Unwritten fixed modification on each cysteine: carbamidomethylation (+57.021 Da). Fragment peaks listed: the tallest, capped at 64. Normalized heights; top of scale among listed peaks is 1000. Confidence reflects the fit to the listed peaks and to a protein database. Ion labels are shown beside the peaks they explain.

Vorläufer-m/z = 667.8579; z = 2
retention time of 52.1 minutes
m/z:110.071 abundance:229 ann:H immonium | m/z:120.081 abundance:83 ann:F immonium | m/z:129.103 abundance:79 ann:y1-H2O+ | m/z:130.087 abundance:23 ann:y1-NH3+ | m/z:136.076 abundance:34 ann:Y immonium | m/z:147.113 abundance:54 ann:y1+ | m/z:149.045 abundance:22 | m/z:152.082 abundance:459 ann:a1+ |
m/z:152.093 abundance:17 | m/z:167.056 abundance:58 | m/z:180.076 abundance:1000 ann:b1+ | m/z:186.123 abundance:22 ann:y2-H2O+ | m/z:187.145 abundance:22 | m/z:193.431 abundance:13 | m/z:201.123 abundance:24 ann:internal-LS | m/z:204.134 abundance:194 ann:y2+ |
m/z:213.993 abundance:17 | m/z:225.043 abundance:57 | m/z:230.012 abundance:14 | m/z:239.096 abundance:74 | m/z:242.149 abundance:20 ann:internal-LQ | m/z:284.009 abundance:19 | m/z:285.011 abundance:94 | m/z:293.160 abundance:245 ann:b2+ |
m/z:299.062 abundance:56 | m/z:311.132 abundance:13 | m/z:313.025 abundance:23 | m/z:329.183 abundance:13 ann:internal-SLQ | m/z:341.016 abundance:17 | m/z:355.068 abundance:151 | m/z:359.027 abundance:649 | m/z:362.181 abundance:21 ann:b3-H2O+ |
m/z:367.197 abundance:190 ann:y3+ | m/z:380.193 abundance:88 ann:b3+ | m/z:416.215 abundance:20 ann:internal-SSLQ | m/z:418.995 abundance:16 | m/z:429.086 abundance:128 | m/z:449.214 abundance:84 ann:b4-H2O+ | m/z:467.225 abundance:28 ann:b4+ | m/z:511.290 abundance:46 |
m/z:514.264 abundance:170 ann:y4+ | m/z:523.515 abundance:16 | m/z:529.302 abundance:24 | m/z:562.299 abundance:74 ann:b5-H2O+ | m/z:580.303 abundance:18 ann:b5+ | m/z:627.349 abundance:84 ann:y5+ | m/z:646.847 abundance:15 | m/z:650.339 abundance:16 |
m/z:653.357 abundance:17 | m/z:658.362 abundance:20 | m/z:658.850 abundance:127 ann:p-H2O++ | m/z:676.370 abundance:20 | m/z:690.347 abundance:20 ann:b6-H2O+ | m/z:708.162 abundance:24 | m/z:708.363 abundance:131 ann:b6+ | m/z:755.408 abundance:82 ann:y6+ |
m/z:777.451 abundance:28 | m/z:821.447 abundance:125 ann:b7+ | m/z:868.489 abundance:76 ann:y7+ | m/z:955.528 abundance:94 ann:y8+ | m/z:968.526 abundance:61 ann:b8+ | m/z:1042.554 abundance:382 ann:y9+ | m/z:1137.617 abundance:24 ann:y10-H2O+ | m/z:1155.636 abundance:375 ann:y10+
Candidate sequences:
1) [Acetyl]-HLSSLQLFYGK, 99%
Modifications: acetylation on the N-terminus | Elemental formula: C63H95N15O17 | Monoisotopic mass: 1333.7030 Da | Mass error: -1.3 ppm | Intensity explained: 74% | Organism: Homo sapiens | Observed mass: 1333.701 Da | Stretches of unproven order: none

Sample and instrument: Organism(s): Homo sapiens. Proteolysis: trypsin. The peptide ions were fragmented by HCD.